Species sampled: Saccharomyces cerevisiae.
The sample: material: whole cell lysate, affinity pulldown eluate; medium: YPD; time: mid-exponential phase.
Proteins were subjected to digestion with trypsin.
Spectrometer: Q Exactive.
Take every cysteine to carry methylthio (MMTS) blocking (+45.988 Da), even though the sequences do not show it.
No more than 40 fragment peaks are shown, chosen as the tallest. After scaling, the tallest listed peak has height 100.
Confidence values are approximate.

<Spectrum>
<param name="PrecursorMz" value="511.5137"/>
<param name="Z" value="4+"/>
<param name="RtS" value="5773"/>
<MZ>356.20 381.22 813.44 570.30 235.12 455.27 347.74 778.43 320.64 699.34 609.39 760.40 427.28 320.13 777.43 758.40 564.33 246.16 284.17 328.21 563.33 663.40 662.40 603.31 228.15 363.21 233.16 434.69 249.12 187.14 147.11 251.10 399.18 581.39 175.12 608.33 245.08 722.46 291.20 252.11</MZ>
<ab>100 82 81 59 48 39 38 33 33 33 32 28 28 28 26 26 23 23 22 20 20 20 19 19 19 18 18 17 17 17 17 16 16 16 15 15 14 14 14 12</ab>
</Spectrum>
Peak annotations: {"y1": 147.11, "b2": 228.15, "y2": 284.17, "a3": 328.21, "b3": 356.20, "y3-H2O": 363.21, "y3": 381.22, "a4": 427.28, "b4": 455.27, "b5": 570.30, "y10 2+": 608.33, "b6": 699.34, "y6": 758.40}
Candidates:
#1 RAQVDEETLDKFMVPHK 0.99
PTMs: none | Molecular formula: C89H143N25O28S | Theoretical neutral mass: 2042.0255 Da | Mass error: +0.1 ppm | Explained intensity: 42% | Backbone bonds with an ion: 10 of 16 | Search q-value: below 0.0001 | Protein match: Tryptophan--tRNA ligase, cytoplasmic (WRS1, Q12109) | Species: Saccharomyces cerevisiae | Precursor neutral mass: 2042.026 Da | Stretches of unproven order: R1-A2, T8-K11, F12-V14